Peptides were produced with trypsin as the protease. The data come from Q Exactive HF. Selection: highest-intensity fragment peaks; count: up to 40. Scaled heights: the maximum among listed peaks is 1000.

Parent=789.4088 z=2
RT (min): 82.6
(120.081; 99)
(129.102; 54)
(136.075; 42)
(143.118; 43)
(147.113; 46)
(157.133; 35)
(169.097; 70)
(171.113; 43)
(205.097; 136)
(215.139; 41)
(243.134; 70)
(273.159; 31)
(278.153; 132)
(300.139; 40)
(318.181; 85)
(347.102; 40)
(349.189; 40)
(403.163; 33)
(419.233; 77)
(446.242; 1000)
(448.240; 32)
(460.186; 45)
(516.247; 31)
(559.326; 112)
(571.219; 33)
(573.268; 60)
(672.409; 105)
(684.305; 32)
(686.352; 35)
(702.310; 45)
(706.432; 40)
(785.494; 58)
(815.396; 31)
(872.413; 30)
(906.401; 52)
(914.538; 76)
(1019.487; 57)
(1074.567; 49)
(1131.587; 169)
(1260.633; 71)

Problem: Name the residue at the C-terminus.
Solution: The residue is lysine (K).

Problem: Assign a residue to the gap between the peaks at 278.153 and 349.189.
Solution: Gap 71.036: alanine (A), residue mass 71.037.

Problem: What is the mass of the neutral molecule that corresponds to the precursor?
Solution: Computed: 1576.803 Da. Method: (m/z − 1.00728) × 2.

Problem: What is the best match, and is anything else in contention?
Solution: FGLEGC(+57.02)EILIPAMK, almost certain

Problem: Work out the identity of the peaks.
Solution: 120.081 (imm F); 129.102 (y1-H2O+); 143.118 (internal GL-CO); 147.113 (y1+); 169.097 (internal PA); 171.113 (internal GL); 205.097 (b2+); 215.139 (internal LE-CO); 243.134 (internal LE); 278.153 (y2+); 300.139 (internal PAM); 318.181 (b3+); 347.102 (internal EGC(+57.02)); 349.189 (y3+); 403.163 (internal C(+57.02)EI); 446.242 (y4+); 460.186 (internal LEGC(+57.02)); 516.247 (internal C(+57.02)EIL); 559.326 (y5+); 672.409 (y6+); 785.494 (y7+); 906.401 (b8+); 914.538 (y8+); 1019.487 (b9+); 1074.567 (y9+); 1131.587 (y10+); 1260.633 (y11+)

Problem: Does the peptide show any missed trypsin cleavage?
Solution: None were missed.

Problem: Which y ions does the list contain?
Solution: y1, y2, y3, y4, y5, y6, y7, y8, y9, y10 and y11.

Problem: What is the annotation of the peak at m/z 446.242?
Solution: The peak at m/z 446.242 comes from y4+, that is, the last 4 residues (PAMK), charge 1+.